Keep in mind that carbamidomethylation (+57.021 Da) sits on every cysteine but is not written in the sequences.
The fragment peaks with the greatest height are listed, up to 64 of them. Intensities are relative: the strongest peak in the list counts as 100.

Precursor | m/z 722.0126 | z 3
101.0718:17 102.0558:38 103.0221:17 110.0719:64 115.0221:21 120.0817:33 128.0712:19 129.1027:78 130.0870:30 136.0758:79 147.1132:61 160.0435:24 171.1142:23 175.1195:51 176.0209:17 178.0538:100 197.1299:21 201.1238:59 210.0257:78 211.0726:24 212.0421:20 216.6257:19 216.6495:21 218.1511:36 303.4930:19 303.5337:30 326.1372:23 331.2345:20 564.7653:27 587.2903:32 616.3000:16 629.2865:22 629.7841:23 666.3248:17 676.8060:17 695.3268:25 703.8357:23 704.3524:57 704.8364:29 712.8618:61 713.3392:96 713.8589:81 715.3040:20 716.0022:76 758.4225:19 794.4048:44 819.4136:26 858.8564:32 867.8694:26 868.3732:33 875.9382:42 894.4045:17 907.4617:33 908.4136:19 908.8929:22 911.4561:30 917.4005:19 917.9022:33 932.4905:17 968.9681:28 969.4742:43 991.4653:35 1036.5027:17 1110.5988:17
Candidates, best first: {"(+42.01)-TREGNDLYHEMSDSGVIAK": 0.30, "none of these": 0.70}
Annotated peaks:
y1 147.1132
y2 218.1511
y3 331.2345
y9 907.4617
y10 1036.5027
y11 2+ 587.2903
b6 715.3040
b8 991.4653
b9 2+ 564.7653
b10 2+ 629.2865
b15 2+ 867.8694
b16 2+ 917.4005
y1-H2O 129.1027
y1-NH3 130.0870
y2-NH3 201.1238
y8-H2O 758.4225
b15-H2O 2+ 858.8564
b16-NH3 2+ 908.8929
parent-H2O 3+ 716.0022
imm E 102.0558
imm H 110.0719
imm Y 136.0758
b10 2+ M+1 629.7841
b15 2+ M+1 868.3732
b16 2+ M+1 917.9022

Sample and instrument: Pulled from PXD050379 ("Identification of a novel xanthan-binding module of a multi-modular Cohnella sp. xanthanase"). This one is from Cohnella sp. Culture supernatants in LDS buffer, short NuPAGE run, in-gel trypsin digestion; nanoLC C18 110 min gradient on Q Exactive HF-X, positive DDA HCD; MaxQuant LFQ. Sample conditions: strain: 56 VKM B-36720; genome: JAZDQE000000000; material: culture supernatant (secretome); extract: in-gel tryptic digest. Proteins were proteolysed with trypsin. Fragmentation = HCD.